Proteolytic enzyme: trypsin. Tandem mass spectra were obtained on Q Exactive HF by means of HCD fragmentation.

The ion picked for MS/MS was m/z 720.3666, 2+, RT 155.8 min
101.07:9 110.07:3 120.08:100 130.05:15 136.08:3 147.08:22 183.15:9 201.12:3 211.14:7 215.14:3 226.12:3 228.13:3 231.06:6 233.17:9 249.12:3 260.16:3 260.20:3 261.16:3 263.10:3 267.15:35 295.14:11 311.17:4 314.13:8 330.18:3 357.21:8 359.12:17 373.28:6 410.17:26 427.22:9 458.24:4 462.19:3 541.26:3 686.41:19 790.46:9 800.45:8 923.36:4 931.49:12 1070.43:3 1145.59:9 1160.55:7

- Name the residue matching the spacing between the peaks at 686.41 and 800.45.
  That is a gap of 114.04, so it matches asparagine (N) (residue mass 114.04).

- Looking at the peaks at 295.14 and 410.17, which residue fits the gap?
  Spacing 115.03 -> aspartate (D), residue mass 115.03.

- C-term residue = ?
  Lysine (K)

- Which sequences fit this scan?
    FFDVMNPSEILK, high

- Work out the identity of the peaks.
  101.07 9 ?
110.07 3 ?
120.08 100 immonium F
130.05 15 ?
136.08 3 ?
147.08 22 ?
183.15 9 ?
201.12 3 ?
211.14 7 ?
215.14 3 ?
226.12 3 ?
228.13 3 ?
231.06 6 ?
233.17 9 ?
249.12 3 ?
260.16 3 ?
260.20 3 y2
261.16 3 ?
263.10 3 internal-FD
267.15 35 a2
295.14 11 b2
311.17 4 ?
314.13 8 internal-PSE
330.18 3 ?
357.21 8 ?
359.12 17 ?
373.28 6 y3
410.17 26 b3
427.22 9 internal-PSEI
458.24 4 ?
462.19 3 ?
541.26 3 ?
686.41 19 y6
790.46 9 ?
800.45 8 y7
923.36 4 ?
931.49 12 y8
1070.43 3 ?
1145.59 9 y10
1160.55 7 ?